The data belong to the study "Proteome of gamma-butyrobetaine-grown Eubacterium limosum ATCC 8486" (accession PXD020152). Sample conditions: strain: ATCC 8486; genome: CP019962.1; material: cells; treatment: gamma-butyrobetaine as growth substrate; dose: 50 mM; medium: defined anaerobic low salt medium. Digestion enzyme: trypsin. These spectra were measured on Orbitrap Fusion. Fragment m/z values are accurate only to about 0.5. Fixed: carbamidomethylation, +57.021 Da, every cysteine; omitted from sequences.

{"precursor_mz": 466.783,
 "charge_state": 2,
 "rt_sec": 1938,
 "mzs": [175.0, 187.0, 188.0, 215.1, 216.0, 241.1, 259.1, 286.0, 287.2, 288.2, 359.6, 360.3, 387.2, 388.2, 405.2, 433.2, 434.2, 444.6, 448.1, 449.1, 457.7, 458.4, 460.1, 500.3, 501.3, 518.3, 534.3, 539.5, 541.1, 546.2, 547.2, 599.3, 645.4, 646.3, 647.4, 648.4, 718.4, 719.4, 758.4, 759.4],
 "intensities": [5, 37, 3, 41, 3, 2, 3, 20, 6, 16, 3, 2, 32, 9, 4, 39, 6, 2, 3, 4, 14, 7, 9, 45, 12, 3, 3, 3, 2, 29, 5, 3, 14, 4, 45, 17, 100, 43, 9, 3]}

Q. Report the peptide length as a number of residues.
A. 8 amino acid residues.

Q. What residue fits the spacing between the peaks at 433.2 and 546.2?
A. The observed gap, 113.0, agrees with the residue mass of leucine or isoleucine (L/I), 113.1.

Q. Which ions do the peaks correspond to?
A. 175.0 y1 +R, 288.2 y2 +I, 387.2 y3 +V, 500.3 y4 +I, 647.4 y5 +F, 718.4 y6 +A, 215.1 b2 +DV, 286.0 b3 +A, 433.2 b4 +F, 546.2 b5 +I, 645.4 b6 +V, 758.4 b7 +I, 187.0 a2, 405.2 a4, 518.3 a5, 457.7 prec-H2O(2+), 388.2 y3 M+1, 434.2 b4 M+1, 501.3 y4 M+1, 547.2 b5 M+1, 646.3 b6 M+1, 648.4 y5 M+1, 719.4 y6 M+1, 759.4 b7 M+1

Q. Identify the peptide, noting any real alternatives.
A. DVAFIVIR [near certain]

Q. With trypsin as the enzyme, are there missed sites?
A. None were missed.

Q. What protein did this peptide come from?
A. Flavin reductase family protein (PTZ04_00265, A0ABT5UIG8), residues 52 to 59 (not unique: other genes encoding it, 2).